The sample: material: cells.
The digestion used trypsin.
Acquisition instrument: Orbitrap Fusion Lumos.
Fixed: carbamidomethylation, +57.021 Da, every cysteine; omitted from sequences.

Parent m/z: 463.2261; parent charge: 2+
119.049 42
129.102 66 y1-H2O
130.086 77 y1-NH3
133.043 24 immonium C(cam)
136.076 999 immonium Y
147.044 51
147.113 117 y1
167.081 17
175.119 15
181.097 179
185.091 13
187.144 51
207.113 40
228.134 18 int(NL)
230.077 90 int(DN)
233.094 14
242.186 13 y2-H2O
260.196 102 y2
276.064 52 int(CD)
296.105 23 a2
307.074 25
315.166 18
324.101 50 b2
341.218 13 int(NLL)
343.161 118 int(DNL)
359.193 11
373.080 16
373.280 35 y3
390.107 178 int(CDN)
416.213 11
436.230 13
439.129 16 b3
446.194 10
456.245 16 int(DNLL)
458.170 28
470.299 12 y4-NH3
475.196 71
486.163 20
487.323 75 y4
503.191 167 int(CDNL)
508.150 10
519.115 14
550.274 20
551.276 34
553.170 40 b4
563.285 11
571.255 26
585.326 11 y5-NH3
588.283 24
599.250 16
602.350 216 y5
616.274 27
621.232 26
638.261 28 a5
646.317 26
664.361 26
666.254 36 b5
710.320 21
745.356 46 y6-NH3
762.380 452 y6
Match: YCDNLLK 99%
Calculated mass: 924.4375 Da
Intensity explained: 77%
Backbone bonds with an ion: 6 of 6
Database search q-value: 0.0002
Observed mass: 924.438 Da
Residues the ladder does not order: none